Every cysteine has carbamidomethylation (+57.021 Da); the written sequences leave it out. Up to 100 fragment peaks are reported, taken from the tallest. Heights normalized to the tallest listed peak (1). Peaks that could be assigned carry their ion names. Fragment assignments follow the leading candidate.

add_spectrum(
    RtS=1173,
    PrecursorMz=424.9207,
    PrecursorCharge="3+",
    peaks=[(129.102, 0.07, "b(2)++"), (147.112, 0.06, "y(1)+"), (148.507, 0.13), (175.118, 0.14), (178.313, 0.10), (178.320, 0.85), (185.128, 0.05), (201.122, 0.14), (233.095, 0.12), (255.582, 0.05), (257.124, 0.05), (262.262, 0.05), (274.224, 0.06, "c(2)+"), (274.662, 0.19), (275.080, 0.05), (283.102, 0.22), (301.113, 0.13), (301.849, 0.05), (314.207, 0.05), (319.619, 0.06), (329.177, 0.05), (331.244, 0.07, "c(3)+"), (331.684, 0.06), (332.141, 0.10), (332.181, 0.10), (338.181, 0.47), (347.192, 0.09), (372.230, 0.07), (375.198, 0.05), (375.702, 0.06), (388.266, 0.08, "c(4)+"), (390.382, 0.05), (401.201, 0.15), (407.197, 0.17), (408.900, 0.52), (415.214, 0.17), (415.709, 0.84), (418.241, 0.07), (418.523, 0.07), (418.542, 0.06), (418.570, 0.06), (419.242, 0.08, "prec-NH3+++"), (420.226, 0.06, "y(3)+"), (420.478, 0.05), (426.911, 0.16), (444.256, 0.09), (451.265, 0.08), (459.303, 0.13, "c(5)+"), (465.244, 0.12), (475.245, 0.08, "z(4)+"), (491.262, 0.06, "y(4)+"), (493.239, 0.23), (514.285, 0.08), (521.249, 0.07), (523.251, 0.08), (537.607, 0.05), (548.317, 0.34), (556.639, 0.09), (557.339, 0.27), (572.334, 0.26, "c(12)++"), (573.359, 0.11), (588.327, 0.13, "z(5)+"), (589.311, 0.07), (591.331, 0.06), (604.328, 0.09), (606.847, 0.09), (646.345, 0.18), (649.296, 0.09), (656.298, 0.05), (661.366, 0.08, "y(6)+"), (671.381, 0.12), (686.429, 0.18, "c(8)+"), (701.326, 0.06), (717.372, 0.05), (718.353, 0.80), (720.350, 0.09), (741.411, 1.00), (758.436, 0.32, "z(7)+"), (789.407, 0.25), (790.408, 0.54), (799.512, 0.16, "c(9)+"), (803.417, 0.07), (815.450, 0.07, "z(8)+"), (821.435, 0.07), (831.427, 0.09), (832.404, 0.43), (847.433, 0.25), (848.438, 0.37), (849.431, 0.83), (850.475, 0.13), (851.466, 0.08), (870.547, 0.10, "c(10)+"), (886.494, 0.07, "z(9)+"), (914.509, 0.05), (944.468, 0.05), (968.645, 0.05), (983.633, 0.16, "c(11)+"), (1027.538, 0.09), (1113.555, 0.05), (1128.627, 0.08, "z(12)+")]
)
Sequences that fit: {"KKGGAGLGLALCK": "90%"}
Mods: only the fixed ones | Molecular formula: C55H101N17O15S | Share of listed intensity explained: 15% | Cleavages seen: 12 of 12 | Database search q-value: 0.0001 | Observed mass: 1271.740 Da | Residues whose order the peaks leave open: none

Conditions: Recorded for this sample: organism: Homo sapiens; method: Orbitrap Fusion Lumos, trypsin digest, EThcD. The digestion used trypsin. Frag. method: EThcD.